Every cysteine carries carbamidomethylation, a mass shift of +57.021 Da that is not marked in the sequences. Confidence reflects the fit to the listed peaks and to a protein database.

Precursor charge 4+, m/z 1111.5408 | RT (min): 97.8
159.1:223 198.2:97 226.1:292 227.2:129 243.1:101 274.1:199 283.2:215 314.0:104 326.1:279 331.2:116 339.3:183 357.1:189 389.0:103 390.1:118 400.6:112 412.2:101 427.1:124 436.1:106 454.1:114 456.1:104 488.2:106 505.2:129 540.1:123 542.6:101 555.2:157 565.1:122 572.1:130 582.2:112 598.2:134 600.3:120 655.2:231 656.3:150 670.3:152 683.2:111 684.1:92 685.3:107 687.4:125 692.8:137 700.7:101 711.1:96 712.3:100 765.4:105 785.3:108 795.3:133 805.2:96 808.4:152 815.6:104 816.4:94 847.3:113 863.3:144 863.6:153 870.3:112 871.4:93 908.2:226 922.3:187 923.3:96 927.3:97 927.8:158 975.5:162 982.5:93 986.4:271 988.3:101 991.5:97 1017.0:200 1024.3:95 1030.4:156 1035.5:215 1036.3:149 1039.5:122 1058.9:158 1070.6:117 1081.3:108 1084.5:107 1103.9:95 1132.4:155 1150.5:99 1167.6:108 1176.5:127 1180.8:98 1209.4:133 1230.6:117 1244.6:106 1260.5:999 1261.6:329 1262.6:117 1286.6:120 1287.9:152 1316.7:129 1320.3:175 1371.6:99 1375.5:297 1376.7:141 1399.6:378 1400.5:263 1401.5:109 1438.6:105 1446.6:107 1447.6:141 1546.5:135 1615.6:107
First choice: VGWLVEWHDYNPVEYTAVSVLAGPQWADPQINESNFSPK (0.90)
Monoisotopic mass: 4442.1284 Da; Intensity explained: 31%; Bonds covered: 11 of 38; Order not shown by the fragments: V1-L4, E6-W7, H8-N11, P12-A17, V18-W26, P29-Q30, E33-K39
Peaks accounted for:
808.4 y7
922.3 y8
1035.5 y9
1260.5 y11
1375.5 y12
1446.6 y13
456.1 b4
555.2 b5
870.3 b7
1399.6 b11
1030.4 b17++
226.1 y2-H2O
1615.6 y14-NH3
1371.6 a11
159.1 immonium W
923.3 y8 isotope
1036.3 y9 isotope
1261.6 y11 isotope
1376.7 y12 isotope
1400.5 b11 isotope

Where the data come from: Proteolysis was carried out with trypsin. Peptide fragmentation: HCD. Fragment m/z values are accurate only to about 0.5.